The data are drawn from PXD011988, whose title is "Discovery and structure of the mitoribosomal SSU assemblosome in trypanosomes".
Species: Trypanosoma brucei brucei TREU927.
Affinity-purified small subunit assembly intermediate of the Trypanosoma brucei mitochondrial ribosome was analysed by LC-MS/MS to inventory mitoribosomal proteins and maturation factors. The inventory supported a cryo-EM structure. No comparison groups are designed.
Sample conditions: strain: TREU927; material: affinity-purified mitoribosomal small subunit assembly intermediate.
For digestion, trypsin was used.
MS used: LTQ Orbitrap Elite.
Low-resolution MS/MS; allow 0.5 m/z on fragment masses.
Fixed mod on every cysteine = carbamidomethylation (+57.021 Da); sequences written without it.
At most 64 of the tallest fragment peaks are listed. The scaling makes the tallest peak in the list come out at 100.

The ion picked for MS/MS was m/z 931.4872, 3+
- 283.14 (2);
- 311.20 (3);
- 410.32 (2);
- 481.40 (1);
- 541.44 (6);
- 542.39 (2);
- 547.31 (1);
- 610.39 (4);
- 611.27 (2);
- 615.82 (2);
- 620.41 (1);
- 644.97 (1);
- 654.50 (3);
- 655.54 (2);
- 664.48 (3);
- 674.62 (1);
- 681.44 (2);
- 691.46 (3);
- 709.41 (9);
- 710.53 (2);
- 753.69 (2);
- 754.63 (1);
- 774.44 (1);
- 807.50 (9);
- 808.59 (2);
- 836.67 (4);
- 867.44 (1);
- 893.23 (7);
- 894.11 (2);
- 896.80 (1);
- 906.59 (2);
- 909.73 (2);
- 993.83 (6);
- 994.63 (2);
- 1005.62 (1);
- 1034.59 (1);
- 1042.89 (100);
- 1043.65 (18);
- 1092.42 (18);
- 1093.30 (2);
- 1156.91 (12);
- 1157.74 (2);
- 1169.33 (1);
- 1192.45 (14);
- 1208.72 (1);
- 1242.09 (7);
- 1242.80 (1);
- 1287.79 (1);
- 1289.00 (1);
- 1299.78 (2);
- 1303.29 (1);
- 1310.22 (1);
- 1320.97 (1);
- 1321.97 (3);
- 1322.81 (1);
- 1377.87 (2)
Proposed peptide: YFVAEVPSDIRVEGPQVVPLQYMR (very high, 99%)
PTMs: none
Chemical formula: C128H198N32O36S
Calculated monoisotopic mass: 2791.4367 Da
Precursor mass error: +1.1 ppm
Share of listed intensity explained: 68%
Cleavages seen: 9 of 23
Source protein: NUDIX hydrolase, conserved (Tb11.01.7290, Q381M2)
Protein positions: 289-312
Measured neutral mass: 2791.440 Da
Stretches of unproven order: Y1-F2, P7-D9, R11-E13, G14-V18, P19-R24
Fragment ions:
y6	807.50
y14++	836.67
y15++	893.23
y18++	1042.89
y19++	1092.42
y20++	1156.91
y21++	1192.45
b2	311.20
b3	410.32
b5	610.39
b6	709.41
b13++	753.69
b18++	993.83
b6-H2O	691.46
b5 M+1	611.27
y6 M+1	808.59